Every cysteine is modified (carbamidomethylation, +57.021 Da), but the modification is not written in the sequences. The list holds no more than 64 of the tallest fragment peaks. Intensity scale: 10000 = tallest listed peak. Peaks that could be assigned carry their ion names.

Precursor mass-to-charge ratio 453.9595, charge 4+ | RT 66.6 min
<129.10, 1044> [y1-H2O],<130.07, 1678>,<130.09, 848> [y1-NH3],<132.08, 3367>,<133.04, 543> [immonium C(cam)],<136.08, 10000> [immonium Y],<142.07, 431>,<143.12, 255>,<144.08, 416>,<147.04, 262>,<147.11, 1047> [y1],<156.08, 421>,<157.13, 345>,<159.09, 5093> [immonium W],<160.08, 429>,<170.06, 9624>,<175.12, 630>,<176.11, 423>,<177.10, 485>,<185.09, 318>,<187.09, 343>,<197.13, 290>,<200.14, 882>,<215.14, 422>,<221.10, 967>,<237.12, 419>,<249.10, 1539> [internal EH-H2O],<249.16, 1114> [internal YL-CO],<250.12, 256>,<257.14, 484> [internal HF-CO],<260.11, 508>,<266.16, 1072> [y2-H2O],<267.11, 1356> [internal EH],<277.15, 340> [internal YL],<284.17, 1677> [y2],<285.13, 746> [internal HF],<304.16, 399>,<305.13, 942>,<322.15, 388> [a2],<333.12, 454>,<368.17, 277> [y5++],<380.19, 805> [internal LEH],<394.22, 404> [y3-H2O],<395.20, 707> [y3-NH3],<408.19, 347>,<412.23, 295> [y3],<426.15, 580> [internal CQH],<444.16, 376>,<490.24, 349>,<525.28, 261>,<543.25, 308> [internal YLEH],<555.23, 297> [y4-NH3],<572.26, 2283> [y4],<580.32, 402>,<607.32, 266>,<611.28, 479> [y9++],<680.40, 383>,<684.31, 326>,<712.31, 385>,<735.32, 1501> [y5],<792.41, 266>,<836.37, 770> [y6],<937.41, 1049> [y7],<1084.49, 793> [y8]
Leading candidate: WYLEHFTTYCQHK
Probability correct: 99%
Modifications: only the fixed ones
Chemical formula: C85H113N21O22S
Precursor error: -0.0 ppm
Intensity explained: 57%
Bond coverage: 9 of 12
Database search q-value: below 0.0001
Organism: Dicentrarchus labrax
Neutral mass: 1811.809 Da
Order taken from the database: W1-E4

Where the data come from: Species sampled: Dicentrarchus labrax. Recorded for this sample: material: liver; time: 85 days of feeding. Proteins were cut into peptides with trypsin. Instrument = Q Exactive.